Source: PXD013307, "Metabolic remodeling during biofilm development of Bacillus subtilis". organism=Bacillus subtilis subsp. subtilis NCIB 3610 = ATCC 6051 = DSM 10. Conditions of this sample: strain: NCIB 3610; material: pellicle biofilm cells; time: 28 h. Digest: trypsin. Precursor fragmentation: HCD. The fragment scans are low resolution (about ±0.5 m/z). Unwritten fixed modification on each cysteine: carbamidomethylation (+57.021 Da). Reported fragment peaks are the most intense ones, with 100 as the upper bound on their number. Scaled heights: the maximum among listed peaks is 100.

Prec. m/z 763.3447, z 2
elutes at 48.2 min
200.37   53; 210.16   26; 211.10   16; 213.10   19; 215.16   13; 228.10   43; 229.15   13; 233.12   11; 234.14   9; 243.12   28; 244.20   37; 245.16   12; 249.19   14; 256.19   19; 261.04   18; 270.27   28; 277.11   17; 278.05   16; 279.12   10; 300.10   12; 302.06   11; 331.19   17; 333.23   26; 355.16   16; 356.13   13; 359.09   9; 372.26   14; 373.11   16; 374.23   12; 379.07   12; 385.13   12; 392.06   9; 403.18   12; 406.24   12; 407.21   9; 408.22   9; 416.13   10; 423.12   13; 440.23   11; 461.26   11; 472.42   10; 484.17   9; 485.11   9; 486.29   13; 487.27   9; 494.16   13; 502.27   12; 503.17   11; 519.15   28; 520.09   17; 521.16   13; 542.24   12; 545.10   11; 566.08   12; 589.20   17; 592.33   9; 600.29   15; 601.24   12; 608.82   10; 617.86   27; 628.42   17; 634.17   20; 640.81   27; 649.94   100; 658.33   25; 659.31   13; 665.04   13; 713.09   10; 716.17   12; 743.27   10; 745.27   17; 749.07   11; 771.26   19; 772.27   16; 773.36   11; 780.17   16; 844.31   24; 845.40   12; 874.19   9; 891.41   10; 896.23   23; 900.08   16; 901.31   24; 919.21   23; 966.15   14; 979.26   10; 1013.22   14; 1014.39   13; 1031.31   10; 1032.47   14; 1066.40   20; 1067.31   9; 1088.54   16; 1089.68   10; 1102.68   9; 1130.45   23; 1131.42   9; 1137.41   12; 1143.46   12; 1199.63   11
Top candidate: QVPASM[Oxidation]FDDWWK
ID confidence: confident, 99%
PTMs: oxidation on M6; Error: +2.7 ppm; Intensity explained: 23%; Bond coverage: 7 of 11; Protein: NH(3)-dependent NAD(+) synthetase (nadE, P08164); Residues: 261-272; Organism: Bacillus subtilis
Peak assignments: a2+ (200.37), b2-H2O+ (210.16), b2+ (228.10), y2+ (333.23), b4-NH3+ (379.07), y3+ (519.15), y4+ (634.17), y10++ (649.94), y5+ (749.07), y6+ (896.23), y8+ (1130.45), y8+ isotope (1131.42)